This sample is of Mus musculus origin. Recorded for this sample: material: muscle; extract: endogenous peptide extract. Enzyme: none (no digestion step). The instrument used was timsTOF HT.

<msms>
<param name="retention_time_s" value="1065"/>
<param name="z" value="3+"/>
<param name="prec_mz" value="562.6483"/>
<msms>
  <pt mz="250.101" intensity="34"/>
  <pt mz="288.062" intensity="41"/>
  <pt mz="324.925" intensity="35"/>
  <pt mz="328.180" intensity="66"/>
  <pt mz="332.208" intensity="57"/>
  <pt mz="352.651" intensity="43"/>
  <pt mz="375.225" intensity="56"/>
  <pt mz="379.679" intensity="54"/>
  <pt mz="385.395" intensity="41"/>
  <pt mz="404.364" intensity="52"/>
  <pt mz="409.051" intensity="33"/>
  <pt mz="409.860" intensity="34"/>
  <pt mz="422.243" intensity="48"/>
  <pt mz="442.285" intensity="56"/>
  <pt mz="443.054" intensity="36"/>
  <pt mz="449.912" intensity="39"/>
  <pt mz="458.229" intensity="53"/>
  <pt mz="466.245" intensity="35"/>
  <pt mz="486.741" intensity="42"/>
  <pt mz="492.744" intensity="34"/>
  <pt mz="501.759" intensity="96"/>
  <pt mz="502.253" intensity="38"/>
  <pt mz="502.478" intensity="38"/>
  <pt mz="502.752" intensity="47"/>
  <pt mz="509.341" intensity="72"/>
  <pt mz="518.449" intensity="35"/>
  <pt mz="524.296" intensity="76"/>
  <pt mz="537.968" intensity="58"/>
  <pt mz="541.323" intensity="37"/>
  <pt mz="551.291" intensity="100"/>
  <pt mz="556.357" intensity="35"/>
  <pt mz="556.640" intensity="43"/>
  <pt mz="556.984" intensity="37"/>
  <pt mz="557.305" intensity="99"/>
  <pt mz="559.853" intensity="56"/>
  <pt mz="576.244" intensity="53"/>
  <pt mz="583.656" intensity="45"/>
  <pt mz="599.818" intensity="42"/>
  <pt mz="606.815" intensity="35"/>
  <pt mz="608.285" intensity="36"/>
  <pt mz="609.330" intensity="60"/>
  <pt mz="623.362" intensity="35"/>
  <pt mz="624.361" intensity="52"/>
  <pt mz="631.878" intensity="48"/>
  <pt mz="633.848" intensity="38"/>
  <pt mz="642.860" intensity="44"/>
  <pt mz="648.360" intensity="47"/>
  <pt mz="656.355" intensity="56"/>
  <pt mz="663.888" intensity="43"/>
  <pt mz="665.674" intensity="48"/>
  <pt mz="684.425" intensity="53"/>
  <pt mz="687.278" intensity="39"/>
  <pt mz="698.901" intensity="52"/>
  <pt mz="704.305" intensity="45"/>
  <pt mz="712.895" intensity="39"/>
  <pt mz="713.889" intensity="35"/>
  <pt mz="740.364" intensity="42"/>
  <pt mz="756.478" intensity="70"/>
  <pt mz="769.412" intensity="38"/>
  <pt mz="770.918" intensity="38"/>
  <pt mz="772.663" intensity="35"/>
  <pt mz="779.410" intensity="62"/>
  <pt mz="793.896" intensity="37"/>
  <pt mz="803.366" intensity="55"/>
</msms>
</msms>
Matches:
* KDM[+15.9949]ANQVKAPLVLKD (almost certain)
PTMs: oxidation on M3; Elemental formula: C73H128N20O23S; Calculated mass: 1684.9182 Da; Error: +2.9 ppm; Explained intensity: 27%; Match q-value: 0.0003
Assignments: y3 = 375.225 | y6 = 684.425 | y8 2+ = 442.285 | y14 2+ = 779.410 | b5 = 576.244 | b6 = 704.305 | b6 2+ = 352.651 | b7 = 803.366 | b8 2+ = 466.245 | b9 2+ = 501.759 | b11 2+ = 606.815 | b12 2+ = 656.355 | b13 2+ = 712.895 | y14-NH3 2+ = 770.918 | b6-NH3 = 687.278 | b9-H2O 2+ = 492.744 | precursor-H2O 3+ = 556.640